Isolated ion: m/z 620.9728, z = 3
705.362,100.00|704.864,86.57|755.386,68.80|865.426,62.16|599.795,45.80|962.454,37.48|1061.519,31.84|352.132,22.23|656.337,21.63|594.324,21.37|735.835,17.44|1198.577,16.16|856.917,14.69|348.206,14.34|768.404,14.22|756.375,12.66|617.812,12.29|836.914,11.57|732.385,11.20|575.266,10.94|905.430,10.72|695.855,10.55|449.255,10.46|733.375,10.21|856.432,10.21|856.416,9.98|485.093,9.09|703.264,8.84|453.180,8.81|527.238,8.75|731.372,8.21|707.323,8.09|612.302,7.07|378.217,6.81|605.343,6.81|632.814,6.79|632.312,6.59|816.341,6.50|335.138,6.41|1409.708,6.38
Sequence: MGYTPLHVGC(+71.04)HYGNIK
Probability correct: 99%
Mods: propionamide on C10 | Precursor mass error: +8.3 ppm | From protein: Ankyrin-3 (ANK3, Q12955) | Neutral mass: 1859.897 Da
Fragment assignments: 352.132: b3+ | 453.180: b4+ | 594.324: y5+ | 599.795: y10++ | 656.337: y11++ | 704.864: y12++ | 705.362: y12++ isotope | 755.386: y13++ | 836.914: y14++ | 856.416: y15-H2O++ | 856.917: y15-NH3++ | 865.426: y15++ | 905.430: y7+ | 962.454: y8+ | 1061.519: y9+ | 1198.577: y10+

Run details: The origin of the sample is Homo sapiens. Sample conditions: material: cerebral cortex; clinical group: chronic traumatic encephalopathy; extract: sarkosyl-insoluble fraction. enzyme=trypsin. The spectra were recorded on timsTOF Pro.